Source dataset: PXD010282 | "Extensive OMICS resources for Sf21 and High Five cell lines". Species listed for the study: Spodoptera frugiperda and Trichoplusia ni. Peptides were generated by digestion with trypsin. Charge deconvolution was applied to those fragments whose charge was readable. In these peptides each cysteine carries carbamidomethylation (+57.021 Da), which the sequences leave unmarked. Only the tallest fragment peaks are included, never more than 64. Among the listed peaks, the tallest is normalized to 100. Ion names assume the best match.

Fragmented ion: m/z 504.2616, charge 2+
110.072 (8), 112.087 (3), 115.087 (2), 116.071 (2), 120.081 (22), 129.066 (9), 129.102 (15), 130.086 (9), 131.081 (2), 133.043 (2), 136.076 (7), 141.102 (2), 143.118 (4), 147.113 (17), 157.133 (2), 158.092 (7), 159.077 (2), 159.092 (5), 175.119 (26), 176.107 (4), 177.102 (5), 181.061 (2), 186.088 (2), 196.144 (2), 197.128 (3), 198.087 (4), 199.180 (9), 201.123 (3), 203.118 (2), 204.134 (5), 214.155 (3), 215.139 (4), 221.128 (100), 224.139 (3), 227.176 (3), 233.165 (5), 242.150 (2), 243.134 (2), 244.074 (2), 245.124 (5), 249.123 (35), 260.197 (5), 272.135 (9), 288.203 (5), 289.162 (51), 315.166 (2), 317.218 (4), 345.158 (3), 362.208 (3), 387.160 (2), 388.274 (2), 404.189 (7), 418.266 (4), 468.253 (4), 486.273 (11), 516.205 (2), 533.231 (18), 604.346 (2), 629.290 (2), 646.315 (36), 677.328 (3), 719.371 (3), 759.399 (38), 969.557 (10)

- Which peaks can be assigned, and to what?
  175.12  y(1) +R
289.16  y(2) +N
404.19  y(3) +D
533.23  y(4) +E
646.32  y(5) +I
759.40  y(6) +I
249.12  b(2) +TF
362.21  b(3) +I
158.09  y(1)-NH3
272.14  y(2)-NH3
387.16  y(3)-NH3
516.21  y(4)-NH3
629.29  y(5)-NH3
221.13  a(2)
199.18  int II-CO
215.14  int IE-CO
227.18  int II
243.13  int IE
112.09  imm. R-NH3
120.08  imm. F

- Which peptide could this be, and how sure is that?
  TFIIEDNR
Certainty: high, 99%

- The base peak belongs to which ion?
  The peak at m/z 221.128 is assigned to a(2), which represents the first 2 residues (TF), charge 1+, minus CO.

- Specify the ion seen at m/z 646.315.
  m/z 646.315 is y(5): the last 5 residues (IEDNR), charge 1+.